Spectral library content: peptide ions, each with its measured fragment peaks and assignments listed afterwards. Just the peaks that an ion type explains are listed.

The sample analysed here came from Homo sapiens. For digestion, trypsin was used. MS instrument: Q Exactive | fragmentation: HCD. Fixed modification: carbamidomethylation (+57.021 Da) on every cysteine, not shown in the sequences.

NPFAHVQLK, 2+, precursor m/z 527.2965
101.072(17%)[immonium Q] 110.072(100%)[immonium H] 120.081(82%)[immonium F] 129.103(85%)[y1-H2O] 130.087(51%)[y1-NH3] 147.113(66%)[y1] 184.108(23%)[a2] 195.076(19%)[b2-NH3]
209.104(20%)[internal AH] 212.103(24%)[b2] 217.134(25%)[internal PF-CO] 228.134(11%)[internal VQ] 237.135(15%)[internal HV] 245.129(9%)[internal PF] 260.197(26%)[y2] 308.172(11%)[internal AHV]
312.696(21%)[y5 2+] 341.162(14%)[b3-H2O] 342.145(27%)[b3-NH3] 359.172(12%)[b3] 370.246(13%)[y3-H2O] 371.230(14%)[y3-NH3] 388.256(16%)[y3] 421.749(12%)[y7 2+]
436.231(15%)[internal AHVQ] 470.275(47%)[y8 2+] 487.326(23%)[y4] 624.385(34%)[y5] 680.354(14%)[internal PFAHVQ] 695.422(46%)[y6] 842.490(19%)[y7]
Confidence: high, 99%